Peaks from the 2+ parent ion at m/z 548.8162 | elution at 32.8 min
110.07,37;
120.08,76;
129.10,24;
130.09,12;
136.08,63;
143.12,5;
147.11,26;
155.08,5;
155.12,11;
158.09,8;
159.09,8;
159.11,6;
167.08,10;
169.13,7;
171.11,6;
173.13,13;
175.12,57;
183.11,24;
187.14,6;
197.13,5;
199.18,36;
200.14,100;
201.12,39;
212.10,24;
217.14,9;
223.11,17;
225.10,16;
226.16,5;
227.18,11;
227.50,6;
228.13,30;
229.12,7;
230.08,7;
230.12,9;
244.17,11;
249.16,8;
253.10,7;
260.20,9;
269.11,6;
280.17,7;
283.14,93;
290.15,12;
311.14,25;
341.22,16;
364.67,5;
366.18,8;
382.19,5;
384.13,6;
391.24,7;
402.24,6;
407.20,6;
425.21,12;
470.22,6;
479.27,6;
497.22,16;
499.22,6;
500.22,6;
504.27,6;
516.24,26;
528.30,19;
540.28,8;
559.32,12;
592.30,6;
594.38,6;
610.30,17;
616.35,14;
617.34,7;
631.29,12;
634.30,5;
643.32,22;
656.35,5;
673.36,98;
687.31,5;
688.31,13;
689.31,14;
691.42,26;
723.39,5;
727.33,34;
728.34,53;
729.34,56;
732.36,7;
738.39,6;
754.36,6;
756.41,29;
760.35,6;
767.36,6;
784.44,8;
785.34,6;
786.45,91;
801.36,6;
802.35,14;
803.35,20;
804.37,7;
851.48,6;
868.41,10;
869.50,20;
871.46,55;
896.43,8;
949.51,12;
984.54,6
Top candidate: NLLLN(deam)HMIK
Match confidence: good, 95%
Other contenders: none close
PTMs: deamidation on N5
Elemental formula: C49H85N13O13S
Backbone bonds with an ion: 7 of 8
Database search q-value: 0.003
Protein: Transforming growth factor-beta-induced protein ig-h3 (TGFBI, P55906)
Residues: 433-441
Protein's organism: Bos taurus
Measured neutral mass: 1095.618 Da
Residues whose order the peaks leave open: N1-L2
Explained peaks:
110.07,imm(H)
129.10,y1-H2O
130.09,y1-NH3
147.11,y1
200.14,a2
228.13,b2
260.20,y2
341.22,b3
391.24,y3
528.30,y4
643.32,y5
756.41,y6
869.50,y7

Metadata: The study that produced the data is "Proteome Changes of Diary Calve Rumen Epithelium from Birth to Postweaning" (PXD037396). This sample is of Bos taurus origin. The sample: strain: Holstein; material: rumen epithelium. Peptides were produced with trypsin as the protease. Instrument: Q Exactive HF (fragmentation by HCD).